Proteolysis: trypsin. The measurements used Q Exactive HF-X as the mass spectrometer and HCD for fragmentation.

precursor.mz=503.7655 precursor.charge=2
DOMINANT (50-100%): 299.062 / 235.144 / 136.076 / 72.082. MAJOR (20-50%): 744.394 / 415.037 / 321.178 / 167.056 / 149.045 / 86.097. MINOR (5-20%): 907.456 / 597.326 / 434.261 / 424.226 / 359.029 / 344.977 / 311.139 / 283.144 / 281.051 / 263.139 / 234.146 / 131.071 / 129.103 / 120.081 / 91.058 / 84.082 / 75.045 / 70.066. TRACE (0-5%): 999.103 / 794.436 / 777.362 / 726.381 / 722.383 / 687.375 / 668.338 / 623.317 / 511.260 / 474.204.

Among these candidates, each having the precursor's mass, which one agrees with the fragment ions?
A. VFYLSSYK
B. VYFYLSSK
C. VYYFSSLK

B, sequence VYFYLSSK.

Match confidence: firm
Fragment matches: 234.15 = y2, 321.18 = y3, 434.26 = y4, 597.33 = y5, 744.39 = y6, 907.46 = y7, 263.14 = b2, 129.10 = y1-H2O, 726.38 = y6-H2O, 668.34 = b5-H2O, 235.14 = a2, 283.14 = int. YF-CO, 311.14 = int. YF, 424.23 = int. FYL, 474.20 = int. YFY, 511.26 = int. FYLS, 72.08 = immonium V, 84.08 = immonium K-NH3, 86.10 = immonium L/I, 120.08 = immonium F, 136.08 = immonium Y